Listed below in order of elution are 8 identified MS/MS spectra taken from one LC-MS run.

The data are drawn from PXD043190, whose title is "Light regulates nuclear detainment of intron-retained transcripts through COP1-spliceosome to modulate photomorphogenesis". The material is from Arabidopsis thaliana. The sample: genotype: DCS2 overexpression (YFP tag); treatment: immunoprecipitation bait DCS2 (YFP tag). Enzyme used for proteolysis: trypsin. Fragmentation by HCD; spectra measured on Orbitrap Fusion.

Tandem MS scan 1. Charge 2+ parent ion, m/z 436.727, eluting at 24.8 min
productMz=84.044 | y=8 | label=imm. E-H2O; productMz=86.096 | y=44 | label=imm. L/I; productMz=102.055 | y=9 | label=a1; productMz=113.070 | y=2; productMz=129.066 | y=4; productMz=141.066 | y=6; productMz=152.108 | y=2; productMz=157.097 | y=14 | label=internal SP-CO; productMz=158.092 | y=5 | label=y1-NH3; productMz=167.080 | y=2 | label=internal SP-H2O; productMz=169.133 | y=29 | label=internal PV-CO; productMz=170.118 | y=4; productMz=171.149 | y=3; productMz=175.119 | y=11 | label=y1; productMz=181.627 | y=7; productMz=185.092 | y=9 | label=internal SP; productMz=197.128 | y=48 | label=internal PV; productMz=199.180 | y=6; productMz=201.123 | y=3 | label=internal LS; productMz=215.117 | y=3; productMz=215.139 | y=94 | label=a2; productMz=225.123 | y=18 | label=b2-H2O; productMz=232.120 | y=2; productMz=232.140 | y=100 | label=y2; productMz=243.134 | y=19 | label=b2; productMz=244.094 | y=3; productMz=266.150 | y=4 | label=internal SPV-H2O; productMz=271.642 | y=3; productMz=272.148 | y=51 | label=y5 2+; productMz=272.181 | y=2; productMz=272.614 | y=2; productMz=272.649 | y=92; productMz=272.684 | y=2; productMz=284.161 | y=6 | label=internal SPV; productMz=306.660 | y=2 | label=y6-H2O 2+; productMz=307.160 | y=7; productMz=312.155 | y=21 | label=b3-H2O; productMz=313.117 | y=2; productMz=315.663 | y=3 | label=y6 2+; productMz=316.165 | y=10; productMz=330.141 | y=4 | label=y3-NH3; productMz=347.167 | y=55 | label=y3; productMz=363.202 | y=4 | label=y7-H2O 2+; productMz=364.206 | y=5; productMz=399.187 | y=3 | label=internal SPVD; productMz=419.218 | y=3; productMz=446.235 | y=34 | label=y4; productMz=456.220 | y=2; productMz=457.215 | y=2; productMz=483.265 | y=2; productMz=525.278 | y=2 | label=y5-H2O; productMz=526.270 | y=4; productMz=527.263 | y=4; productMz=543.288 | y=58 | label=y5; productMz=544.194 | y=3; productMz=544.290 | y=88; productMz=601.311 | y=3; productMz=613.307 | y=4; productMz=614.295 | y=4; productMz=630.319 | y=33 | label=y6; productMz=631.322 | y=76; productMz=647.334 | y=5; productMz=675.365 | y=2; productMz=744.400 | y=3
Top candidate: ELSPVDGR
Conf.: 0.99
Alternatives: none found
PTMs: none
Neutral mass: 871.439 Da

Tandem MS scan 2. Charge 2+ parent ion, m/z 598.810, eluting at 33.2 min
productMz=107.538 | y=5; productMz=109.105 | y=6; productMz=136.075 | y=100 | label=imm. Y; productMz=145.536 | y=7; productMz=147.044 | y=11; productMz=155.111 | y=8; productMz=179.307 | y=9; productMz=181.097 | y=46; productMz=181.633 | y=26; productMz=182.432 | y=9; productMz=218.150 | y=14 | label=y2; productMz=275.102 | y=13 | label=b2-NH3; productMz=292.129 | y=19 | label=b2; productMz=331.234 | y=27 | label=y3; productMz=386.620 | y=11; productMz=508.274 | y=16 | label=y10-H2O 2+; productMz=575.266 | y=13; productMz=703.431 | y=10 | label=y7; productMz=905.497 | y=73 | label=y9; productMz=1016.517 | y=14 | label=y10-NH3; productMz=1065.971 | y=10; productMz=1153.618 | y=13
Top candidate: YQSDSSVVIAK
Conf.: 0.90
Alternatives: none found
PTMs: none
Neutral mass: 1195.605 Da

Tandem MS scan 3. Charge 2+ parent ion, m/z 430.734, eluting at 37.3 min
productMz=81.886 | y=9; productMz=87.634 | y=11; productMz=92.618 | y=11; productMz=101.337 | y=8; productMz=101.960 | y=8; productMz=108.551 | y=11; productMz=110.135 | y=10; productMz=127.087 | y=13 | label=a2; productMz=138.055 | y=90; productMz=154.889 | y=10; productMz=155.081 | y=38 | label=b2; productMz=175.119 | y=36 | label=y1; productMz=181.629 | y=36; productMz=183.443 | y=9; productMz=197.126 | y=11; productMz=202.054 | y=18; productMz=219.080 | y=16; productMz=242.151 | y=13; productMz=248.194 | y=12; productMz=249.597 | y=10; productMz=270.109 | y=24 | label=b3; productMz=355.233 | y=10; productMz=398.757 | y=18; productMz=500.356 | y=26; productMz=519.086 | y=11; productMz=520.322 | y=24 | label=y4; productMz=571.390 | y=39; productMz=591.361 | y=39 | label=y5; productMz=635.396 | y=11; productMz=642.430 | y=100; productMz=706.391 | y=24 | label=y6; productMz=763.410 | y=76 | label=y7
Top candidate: PGDAFVVR
Conf.: 0.99
Alternatives: none found
PTMs: none
Neutral mass: 859.453 Da

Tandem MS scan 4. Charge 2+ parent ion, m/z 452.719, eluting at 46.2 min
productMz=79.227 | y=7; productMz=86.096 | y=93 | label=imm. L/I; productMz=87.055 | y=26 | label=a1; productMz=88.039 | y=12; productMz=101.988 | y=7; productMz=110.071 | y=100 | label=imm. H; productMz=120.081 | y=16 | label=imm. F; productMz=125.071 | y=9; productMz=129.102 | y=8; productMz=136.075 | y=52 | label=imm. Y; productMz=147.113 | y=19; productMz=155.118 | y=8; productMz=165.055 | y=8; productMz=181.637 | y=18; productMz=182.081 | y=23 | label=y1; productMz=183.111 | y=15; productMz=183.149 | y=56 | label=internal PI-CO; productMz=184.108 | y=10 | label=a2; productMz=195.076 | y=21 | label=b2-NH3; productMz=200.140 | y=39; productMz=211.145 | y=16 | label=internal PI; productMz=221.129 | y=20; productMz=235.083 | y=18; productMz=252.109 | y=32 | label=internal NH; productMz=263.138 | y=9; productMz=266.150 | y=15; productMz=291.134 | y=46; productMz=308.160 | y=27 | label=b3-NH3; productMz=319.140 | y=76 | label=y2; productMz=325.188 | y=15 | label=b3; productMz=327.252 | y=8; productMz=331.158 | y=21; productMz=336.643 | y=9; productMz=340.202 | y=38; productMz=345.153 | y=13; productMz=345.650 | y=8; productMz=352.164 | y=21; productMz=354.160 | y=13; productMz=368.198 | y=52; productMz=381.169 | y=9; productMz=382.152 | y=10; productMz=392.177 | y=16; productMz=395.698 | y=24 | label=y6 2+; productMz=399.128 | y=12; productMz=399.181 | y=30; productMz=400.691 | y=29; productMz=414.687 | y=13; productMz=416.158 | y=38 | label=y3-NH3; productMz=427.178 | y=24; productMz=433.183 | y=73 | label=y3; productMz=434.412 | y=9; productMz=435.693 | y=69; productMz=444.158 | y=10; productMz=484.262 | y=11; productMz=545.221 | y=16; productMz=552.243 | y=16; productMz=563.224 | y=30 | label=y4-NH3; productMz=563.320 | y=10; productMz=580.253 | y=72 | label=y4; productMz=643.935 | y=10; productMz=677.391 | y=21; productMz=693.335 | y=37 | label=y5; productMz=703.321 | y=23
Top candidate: NPIFNHY
Conf.: 0.99
Alternatives: none found
PTMs: none
Neutral mass: 903.423 Da

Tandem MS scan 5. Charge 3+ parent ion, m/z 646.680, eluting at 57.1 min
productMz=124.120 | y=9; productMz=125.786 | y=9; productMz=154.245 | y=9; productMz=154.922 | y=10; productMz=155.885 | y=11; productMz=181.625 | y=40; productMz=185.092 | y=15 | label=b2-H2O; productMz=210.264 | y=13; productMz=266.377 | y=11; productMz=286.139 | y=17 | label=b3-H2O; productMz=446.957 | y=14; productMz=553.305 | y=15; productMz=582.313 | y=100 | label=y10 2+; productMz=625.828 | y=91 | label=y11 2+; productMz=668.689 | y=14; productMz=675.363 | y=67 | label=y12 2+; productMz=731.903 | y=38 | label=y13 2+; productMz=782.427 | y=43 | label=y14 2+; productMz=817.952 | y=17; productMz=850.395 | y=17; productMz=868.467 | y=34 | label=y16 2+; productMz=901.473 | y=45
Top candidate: TTTATLVSPPPSIDRPER
Conf.: 0.90
Alternatives: none found
PTMs: none
Neutral mass: 1937.018 Da

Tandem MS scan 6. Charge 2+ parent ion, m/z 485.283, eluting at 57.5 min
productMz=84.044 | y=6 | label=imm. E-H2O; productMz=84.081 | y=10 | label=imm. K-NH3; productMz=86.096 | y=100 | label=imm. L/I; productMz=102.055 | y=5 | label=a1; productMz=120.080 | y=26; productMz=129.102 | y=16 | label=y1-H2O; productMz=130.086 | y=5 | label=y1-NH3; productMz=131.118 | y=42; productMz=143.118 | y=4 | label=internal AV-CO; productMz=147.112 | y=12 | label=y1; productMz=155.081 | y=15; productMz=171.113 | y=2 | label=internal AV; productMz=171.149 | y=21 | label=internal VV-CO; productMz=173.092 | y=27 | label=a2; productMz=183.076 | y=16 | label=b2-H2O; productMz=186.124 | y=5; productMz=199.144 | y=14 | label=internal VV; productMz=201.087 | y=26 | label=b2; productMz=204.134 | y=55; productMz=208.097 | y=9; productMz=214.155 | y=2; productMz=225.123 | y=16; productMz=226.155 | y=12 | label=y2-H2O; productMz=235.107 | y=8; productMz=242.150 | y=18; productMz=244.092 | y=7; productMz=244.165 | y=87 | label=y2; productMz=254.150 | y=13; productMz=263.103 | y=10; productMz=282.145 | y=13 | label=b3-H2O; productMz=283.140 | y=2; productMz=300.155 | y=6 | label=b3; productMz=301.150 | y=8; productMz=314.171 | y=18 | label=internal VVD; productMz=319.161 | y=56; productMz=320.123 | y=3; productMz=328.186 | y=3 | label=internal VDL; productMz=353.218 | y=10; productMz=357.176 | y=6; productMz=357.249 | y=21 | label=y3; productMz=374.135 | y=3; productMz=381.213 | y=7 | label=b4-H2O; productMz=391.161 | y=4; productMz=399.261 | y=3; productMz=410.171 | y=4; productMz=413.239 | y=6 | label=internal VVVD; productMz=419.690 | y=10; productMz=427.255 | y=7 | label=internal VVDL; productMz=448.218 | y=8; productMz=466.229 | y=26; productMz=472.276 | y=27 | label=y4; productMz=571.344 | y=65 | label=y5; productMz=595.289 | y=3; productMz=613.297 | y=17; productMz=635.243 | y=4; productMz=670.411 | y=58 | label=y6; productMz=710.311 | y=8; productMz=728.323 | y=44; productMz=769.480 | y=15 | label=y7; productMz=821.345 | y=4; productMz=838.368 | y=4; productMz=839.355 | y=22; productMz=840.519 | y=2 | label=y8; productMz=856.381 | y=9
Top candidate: EAVVVDLPK
Conf.: 0.99
Alternatives: none found
PTMs: none
Neutral mass: 968.551 Da

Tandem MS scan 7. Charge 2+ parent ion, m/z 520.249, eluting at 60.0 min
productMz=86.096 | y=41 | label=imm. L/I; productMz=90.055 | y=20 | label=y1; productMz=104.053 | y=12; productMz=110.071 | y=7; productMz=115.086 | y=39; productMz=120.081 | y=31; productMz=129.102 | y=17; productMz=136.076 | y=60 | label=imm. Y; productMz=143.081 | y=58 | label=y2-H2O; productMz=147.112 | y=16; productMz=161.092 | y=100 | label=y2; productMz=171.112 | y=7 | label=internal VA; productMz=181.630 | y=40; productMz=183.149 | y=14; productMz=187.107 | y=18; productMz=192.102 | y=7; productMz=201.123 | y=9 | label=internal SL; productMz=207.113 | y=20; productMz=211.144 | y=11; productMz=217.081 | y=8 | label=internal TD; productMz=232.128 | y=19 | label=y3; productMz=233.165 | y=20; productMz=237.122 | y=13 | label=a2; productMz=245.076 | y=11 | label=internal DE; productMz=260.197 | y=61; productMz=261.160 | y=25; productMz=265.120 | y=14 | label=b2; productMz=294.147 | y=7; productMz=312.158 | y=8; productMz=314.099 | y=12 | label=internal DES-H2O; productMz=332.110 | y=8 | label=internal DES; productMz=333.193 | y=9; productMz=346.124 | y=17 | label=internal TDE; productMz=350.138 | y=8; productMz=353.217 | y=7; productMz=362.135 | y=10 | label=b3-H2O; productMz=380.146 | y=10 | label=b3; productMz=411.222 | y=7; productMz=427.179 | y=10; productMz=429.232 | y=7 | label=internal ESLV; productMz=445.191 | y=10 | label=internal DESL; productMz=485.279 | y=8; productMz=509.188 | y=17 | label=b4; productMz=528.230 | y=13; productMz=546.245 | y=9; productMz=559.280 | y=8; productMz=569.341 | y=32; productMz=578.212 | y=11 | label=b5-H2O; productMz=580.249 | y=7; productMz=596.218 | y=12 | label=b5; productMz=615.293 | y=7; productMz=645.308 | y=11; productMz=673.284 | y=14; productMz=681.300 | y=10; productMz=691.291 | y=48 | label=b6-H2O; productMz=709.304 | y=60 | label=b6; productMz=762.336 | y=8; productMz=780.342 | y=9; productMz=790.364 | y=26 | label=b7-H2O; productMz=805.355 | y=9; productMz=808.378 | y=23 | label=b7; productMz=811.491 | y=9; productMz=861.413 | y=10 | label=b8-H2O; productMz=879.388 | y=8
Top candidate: YTDESLVAAA
Conf.: 0.99
Alternatives: none found
PTMs: none
Species: Arabidopsis thaliana
Neutral mass: 1038.483 Da

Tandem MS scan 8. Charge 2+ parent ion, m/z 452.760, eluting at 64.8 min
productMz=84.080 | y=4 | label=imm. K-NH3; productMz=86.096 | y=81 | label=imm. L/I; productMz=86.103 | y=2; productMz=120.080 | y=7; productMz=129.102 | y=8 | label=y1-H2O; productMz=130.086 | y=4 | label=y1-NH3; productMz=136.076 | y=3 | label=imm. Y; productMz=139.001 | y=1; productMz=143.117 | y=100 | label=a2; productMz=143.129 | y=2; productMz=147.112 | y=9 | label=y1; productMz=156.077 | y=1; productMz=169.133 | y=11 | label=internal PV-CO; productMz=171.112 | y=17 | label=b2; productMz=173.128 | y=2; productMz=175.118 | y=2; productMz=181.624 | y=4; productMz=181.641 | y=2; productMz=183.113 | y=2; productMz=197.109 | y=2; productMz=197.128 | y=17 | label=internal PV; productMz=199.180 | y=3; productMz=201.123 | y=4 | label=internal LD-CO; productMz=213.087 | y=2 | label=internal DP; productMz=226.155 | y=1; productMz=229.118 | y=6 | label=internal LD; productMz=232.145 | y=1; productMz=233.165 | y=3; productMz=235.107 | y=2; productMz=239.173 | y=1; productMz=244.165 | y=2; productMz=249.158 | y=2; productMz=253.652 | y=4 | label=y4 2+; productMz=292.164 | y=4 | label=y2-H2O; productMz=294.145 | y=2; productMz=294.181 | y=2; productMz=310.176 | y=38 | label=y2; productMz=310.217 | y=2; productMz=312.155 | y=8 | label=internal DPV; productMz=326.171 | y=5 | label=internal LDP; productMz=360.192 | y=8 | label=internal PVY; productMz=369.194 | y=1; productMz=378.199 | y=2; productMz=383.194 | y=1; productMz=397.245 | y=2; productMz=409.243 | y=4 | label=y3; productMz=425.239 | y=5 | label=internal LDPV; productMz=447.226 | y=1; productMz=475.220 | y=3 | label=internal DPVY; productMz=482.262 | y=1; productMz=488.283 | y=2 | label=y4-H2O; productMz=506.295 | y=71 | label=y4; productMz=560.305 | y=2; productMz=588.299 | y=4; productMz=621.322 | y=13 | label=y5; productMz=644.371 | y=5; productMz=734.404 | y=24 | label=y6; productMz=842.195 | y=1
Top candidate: GLLDPVYK
Conf.: 0.99
Alternatives: none found
PTMs: none
Species: Arabidopsis thaliana
Neutral mass: 903.505 Da